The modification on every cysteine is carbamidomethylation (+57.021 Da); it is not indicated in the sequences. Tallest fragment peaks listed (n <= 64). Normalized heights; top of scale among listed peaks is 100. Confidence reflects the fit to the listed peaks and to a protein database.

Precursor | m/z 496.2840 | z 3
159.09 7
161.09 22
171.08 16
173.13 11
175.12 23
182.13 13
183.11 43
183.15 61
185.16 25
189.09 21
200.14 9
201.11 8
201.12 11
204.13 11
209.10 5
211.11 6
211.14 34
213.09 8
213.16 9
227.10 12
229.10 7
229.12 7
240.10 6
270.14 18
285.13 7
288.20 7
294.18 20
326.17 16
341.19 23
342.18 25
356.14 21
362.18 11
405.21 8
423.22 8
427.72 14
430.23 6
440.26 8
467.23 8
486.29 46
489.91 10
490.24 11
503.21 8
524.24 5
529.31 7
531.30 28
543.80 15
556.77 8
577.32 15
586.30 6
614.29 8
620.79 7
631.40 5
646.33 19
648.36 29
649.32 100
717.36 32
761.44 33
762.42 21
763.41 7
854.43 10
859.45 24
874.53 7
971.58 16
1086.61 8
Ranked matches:
  STVIDPIIAHVHGK (99%)
PTMs: none | Chemical formula: C67H111N19O19 | Share of listed intensity explained: 29% | Backbone bonds with an ion: 10 of 13 | Protein: Lipoprotein (SPO2341a, V5UZD6) | Measured neutral mass: 1485.830 Da | Order taken from the database: S1-T2, V3-I4, G13-K14
Assigned peaks: 486.29 [y(9) 2+], 761.44 [y(7)], 648.36 [y(6)], 341.19 [y(3)], 161.09 [a(2)], 189.09 [b(2)], 270.14 [b(3)-H2O], 971.58 [y(9)], 171.08 [b(2)-H2O], 326.17 [int(IDP)], 577.32 [y(5)], 543.80 [y(10) 2+], 204.13 [y(2)], 440.26 [y(4)], 1086.61 [y(10)], 874.53 [y(8)]

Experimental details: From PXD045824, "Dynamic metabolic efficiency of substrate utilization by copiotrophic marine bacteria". Organisms in this study: Alteromonas macleodii and Ruegeria pomeroyi DSS-3. Sample details: strain: DSS-3; material: cells; medium: acetate. Enzyme: trypsin. Instrument | Orbitrap Fusion.